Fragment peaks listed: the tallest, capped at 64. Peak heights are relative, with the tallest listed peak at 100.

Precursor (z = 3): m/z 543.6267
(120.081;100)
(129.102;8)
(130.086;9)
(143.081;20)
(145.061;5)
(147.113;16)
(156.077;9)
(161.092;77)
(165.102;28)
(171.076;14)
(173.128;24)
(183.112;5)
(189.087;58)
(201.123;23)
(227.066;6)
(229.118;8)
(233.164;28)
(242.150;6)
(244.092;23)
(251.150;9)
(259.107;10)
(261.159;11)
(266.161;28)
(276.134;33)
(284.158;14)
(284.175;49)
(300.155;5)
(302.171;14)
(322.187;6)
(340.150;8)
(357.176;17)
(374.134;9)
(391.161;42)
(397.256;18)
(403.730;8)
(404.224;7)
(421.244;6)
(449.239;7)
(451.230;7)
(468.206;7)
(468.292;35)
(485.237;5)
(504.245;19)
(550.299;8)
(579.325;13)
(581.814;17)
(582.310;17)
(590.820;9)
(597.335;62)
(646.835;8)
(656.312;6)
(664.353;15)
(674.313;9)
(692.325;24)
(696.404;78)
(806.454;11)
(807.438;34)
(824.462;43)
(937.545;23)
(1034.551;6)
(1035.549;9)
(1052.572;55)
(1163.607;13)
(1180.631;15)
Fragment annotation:
147.113 → y1+
397.256 → y3+
468.292 → y4+
597.335 → y5+
696.404 → y6+
824.462 → y7+
937.545 → y8+
1052.572 → y9+
1180.631 → y10+
590.820 → y10++
664.353 → y11++
189.087 → b2+
302.171 → b3+
449.239 → b4+
692.325 → b6+
129.102 → y1-H2O+
130.086 → y1-NH3+
266.161 → y2-H2O+
579.325 → y5-H2O+
806.454 → y7-H2O+
807.438 → y7-NH3+
403.730 → y7-H2O++
404.224 → y7-NH3++
1035.549 → y9-NH3+
1163.607 → y10-NH3+
581.814 → y10-H2O++
582.310 → y10-NH3++
171.076 → b2-H2O+
284.158 → b3-H2O+
674.313 → b6-H2O+
161.092 → a2+
421.244 → a4+
173.128 → internal-SL-CO
183.112 → internal-SL-H2O
201.123 → internal-SL
229.118 → internal-DL
233.164 → internal-LF-CO
242.150 → internal-LQ
244.092 → internal-QD
251.150 → internal-LH
261.159 → internal-LF
276.134 → internal-FQ
300.155 → internal-VEA
322.187 → internal-ALH
357.176 → internal-QDL
391.161 → internal-FQD
451.230 → internal-EALH
485.237 → internal-QDLQ
504.245 → internal-LFQD
120.081 → Imm-F
Suggested sequence: TSLFQDLQVEALHK
Probability: 99%
Modified residues: none
Theoretical neutral mass: 1627.8570 Da
Error: +0.8 ppm
Bond coverage: 11 of 13
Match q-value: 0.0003
Stretches of unproven order: T1-S2, L12-H13

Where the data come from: The protein sample was treated with trypsin for digestion. Acquired on Orbitrap Exploris 480 with HCD.